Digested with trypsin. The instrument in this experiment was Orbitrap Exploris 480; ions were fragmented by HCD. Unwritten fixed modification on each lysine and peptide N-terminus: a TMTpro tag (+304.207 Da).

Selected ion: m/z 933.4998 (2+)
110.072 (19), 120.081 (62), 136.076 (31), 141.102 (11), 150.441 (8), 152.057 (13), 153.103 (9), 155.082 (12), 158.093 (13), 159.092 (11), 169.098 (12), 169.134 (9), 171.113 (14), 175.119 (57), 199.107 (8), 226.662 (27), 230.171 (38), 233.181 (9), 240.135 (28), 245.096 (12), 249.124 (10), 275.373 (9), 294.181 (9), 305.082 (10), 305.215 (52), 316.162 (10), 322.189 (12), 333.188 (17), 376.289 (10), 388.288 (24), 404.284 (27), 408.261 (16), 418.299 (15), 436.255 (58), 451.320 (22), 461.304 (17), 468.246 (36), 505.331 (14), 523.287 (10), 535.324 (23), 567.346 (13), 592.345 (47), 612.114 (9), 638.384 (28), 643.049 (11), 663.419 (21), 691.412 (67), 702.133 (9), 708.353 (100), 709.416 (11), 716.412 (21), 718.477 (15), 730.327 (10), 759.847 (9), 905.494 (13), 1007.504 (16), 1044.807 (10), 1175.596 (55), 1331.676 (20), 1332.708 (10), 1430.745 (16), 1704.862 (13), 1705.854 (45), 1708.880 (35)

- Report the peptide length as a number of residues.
  15 amino acid residues.

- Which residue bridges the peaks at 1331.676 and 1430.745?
  Measured gap 99.069 versus residue mass 99.068: a match to valine (V).

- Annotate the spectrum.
  175.119 [y1]; 333.188 [y3]; 708.353 [y6]; 1007.504 [y9]; 1175.596 [y11]; 1331.676 [y13]; 1430.745 [y14]; 436.255 [b1]; 535.324 [b2]; 592.345 [b3]; 691.412 [b4]; 158.093 [y1-NH3]; 316.162 [y3-NH3]; 408.261 [a1]; 663.419 [a4]; 240.135 [internal PAA]; 468.246 [internal PAALD]; 305.215 [intact tag]

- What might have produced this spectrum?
  MVGVPAALDMMLTGR
ID confidence: 99%

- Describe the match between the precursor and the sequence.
  The error is -2.5 ppm relative to the theoretical m/z of 933.5022.

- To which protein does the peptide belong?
  Trifunctional enzyme subunit alpha, mitochondrial (HADHA, P40939), residues 191 to 205.

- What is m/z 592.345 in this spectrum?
  m/z 592.345 is due to b3, that is, the first 3 residues (MVG), charge 1+.

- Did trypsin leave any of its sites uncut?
  Zero.